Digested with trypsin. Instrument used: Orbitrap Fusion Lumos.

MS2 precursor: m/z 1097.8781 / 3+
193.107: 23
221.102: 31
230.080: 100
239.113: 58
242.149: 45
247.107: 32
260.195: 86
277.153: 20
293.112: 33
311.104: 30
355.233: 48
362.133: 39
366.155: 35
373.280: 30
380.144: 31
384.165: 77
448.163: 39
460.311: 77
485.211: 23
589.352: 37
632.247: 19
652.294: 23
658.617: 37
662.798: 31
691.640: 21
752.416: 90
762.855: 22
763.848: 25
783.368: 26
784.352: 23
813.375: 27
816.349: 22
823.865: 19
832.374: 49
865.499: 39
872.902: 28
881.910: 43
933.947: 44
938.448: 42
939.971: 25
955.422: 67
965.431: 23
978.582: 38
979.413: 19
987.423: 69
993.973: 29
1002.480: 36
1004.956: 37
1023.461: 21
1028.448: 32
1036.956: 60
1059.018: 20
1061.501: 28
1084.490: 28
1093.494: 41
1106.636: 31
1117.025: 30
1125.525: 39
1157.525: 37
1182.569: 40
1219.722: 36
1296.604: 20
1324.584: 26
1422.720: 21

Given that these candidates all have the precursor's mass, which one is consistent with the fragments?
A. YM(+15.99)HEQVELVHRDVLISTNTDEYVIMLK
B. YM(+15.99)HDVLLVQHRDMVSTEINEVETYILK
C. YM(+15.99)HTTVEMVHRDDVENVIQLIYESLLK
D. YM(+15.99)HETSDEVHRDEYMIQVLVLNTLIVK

Answer: C
Counting the matched b and y ions gives 5 for A, 6 for B, 16 for C and 3 for D.

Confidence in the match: near certain, 99%
Annotation: 247.107 -> b2-CH4SO, 260.195 -> y2, 311.104 -> b2, 355.233 -> int. IQL, 362.133 -> int. YES-H2O, 373.280 -> y3, 380.144 -> int. YES, 384.165 -> b3-CH4SO, 448.163 -> b3, 460.311 -> y4, 485.211 -> b4-CH4SO, 589.352 -> y5, 632.247 -> b5-H2O, 752.416 -> y6, 816.349 -> b13²⁺, 865.499 -> y7, 978.582 -> y8, 987.423 -> b16²⁺, 1028.448 -> b17-NH3²⁺, 1036.956 -> b17²⁺, 1084.490 -> b18-H2O²⁺, 1093.494 -> b18²⁺, 1106.636 -> y9, 1157.525 -> b19²⁺, 1219.722 -> y10